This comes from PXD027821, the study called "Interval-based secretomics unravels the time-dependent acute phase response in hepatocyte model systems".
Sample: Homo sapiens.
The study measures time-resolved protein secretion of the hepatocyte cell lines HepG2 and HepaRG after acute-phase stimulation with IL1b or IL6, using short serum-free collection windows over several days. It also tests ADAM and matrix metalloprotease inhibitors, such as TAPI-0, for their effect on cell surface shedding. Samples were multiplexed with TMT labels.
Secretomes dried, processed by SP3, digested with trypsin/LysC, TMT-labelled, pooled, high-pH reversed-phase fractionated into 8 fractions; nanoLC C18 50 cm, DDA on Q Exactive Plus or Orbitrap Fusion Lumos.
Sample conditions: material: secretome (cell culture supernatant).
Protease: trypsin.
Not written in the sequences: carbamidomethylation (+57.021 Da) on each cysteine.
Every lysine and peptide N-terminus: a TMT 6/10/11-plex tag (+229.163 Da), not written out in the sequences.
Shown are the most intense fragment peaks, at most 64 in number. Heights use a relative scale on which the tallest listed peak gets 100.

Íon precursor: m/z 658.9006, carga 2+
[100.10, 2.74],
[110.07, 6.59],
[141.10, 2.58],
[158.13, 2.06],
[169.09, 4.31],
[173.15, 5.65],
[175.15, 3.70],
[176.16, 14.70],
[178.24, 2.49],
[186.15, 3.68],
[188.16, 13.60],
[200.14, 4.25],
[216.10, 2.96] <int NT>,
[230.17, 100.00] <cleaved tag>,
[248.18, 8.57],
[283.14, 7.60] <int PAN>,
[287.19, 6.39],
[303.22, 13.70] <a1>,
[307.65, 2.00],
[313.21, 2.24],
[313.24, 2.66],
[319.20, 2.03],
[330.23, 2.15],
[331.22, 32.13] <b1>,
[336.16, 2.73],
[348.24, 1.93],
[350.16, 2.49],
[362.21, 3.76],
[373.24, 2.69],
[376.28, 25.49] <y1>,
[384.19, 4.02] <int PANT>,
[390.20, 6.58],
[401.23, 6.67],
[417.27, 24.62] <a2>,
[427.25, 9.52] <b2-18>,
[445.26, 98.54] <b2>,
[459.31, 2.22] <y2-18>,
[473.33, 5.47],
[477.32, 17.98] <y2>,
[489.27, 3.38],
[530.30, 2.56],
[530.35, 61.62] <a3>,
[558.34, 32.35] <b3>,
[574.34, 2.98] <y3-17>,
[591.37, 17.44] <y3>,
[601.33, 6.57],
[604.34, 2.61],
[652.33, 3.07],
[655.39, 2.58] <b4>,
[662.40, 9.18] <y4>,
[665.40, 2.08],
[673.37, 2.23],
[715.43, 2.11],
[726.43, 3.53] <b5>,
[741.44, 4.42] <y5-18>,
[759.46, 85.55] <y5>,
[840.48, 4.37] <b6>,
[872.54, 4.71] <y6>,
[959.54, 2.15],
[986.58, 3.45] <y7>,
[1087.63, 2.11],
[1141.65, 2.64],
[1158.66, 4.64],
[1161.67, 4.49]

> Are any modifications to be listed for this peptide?
Negative.

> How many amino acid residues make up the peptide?
The peptide has 8 residues.

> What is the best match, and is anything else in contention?
TNIPANTK
Estimated confidence: firm, 99%

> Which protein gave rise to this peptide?
Neogenin (NEO1, Q92859), residues 897 to 904.

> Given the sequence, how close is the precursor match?
theoretical_mz=658.9005; error=+0.1 ppm.

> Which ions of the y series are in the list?
y1, y2, y3, y4, y5, y6 and y7.

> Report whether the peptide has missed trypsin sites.
There are none.